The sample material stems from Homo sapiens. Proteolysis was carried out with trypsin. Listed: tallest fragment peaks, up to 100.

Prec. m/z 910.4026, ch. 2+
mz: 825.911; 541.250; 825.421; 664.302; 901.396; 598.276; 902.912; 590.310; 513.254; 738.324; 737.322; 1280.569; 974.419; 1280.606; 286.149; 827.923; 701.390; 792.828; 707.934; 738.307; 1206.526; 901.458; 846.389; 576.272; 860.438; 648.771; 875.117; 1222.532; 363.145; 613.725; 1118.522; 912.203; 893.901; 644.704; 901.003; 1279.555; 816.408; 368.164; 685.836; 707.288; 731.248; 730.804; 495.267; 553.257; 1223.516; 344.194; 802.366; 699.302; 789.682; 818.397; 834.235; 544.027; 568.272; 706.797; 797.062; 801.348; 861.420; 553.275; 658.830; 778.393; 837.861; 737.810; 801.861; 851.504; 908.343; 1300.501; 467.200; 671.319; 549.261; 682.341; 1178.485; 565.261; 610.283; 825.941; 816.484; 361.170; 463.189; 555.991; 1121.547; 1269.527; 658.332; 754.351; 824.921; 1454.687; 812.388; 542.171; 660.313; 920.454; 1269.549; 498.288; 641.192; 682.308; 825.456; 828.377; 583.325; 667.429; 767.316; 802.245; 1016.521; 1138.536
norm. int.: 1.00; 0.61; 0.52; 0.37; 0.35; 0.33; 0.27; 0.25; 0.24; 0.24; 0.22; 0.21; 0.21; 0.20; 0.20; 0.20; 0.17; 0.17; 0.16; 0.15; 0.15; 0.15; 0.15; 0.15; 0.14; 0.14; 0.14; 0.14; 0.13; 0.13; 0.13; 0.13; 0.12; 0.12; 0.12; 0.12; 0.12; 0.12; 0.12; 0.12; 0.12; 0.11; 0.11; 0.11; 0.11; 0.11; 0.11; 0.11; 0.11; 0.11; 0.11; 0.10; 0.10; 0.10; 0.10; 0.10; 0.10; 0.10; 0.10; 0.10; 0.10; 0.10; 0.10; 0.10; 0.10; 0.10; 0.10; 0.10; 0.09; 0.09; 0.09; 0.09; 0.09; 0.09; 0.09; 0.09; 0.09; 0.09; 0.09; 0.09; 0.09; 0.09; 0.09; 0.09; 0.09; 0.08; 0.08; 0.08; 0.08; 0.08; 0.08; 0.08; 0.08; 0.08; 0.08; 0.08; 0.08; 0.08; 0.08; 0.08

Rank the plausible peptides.
FAQH(+57.02)GTFEYEYSQR
How sure: 0.90

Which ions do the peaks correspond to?
y2-17: 286.149
a4: 513.254
b4: 541.250
y4: 553.275
b5: 598.276
y5-18: 664.302
y5: 682.308
b11-18^2: 706.797
b11-17^2: 707.288
y11^2: 737.322
y12-17^2: 792.828
y12^2: 801.348
a7: 818.397
b7-18: 828.377
b7: 846.389
p-18^2: 901.396
y7: 974.419
y9: 1222.532
y10: 1279.555

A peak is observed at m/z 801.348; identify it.
m/z 801.348 represents y12^2, namely the last 12 residues (QHGTFEYEYSQR), charge 2+.

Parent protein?
Splicing factor, proline- and glutamine-rich (SFPQ, P23246), residues 480 to 493.